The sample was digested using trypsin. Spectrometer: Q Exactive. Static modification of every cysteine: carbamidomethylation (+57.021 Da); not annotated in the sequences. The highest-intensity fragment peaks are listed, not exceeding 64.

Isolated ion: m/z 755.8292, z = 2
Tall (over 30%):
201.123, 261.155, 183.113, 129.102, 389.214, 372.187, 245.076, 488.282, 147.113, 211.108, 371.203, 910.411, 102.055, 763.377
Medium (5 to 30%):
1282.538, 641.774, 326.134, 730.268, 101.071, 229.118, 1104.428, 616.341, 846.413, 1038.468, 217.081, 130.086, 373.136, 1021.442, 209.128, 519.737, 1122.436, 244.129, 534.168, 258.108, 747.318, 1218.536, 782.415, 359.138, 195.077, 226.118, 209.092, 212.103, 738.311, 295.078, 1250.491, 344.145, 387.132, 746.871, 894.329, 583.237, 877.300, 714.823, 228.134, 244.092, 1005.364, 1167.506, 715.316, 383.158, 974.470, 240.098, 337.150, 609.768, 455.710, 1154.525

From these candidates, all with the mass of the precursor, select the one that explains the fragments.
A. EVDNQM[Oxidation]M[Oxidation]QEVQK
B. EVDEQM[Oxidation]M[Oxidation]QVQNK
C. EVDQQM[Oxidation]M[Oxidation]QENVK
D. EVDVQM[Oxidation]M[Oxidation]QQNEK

B

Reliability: 99%
What each peak is: y1 147.11; y2 261.16; y3 389.21; y4 488.28; y5 616.34; y6 763.38; y7 910.41; y7^2+ 455.71; y8 1038.47; y8^2+ 519.74; y9 1167.51; y10 1282.54; y10^2+ 641.77; b2 229.12; b3 344.15; b9 1122.44; b10 1250.49; y1-18 129.10; y1-17 130.09; y2-17 244.13; y3-18 371.20; y3-17 372.19; y7-64 846.41; y8-64 974.47; y8-17 1021.44; y10-64 1218.54; b2-18 211.11; b3-18 326.13; b5-18 583.24; b6-18 730.27; b7-18 877.30; b8-18 1005.36; b9-18 1104.43; a1 102.06; a2 201.12; prec-17^2+ 747.32; int. DE-28 217.08; int. QV 228.13; int. EQ-18 240.10; int. DE 245.08; int. EQ 258.11; int. M[Oxidation]M[Oxidation] 295.08; int. DEQ 373.14; Q immonium 101.07